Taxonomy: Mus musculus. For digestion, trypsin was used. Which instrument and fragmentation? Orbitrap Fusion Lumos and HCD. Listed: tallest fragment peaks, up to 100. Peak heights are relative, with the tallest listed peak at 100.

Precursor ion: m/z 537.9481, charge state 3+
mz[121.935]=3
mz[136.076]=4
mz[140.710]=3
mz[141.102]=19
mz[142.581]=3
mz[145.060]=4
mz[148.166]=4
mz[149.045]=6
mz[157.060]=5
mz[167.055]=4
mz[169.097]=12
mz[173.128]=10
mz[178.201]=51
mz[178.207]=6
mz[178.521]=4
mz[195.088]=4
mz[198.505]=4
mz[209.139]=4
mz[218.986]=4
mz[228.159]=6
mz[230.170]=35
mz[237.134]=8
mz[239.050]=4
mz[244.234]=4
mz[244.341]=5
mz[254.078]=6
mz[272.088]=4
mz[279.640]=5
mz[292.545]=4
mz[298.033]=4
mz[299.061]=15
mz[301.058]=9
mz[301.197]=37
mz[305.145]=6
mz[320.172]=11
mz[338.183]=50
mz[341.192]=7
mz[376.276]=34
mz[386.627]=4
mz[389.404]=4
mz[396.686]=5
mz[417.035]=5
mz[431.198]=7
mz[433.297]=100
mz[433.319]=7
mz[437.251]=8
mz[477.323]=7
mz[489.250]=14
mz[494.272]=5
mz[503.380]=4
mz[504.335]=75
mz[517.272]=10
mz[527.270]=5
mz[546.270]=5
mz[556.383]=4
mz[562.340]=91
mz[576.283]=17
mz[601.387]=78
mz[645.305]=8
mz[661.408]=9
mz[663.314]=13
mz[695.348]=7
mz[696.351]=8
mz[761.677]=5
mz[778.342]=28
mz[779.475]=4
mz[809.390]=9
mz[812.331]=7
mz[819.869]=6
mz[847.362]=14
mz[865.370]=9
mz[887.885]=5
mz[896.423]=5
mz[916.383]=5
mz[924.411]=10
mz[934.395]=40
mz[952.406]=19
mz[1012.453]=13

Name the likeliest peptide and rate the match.
  SLHVGSNNSDPAGK(+229.16), 99%

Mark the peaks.
y2 at 433.297; y4 at 601.387; y3 at 504.335; b3 at 338.183; y4^2+ at 301.197; cleaved tag at 230.170; y1 at 376.276; int PA-28 at 141.102; int PA at 169.097; b3-18 at 320.172; a2 at 173.128; b8 at 809.390; b4 at 437.251; int HV at 237.134; b7 at 695.348; b8-17^2+ at 396.686; b9 at 896.423; b5 at 494.272; int HV-28 at 209.139; int GS at 145.060

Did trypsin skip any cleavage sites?
Zero missed sites.

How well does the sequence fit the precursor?
The computed m/z is 537.9478; the error is therefore +0.6 ppm.

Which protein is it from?
SAM and SH3 domain-containing protein 1 (Sash1, P59808), residues 410 to 423.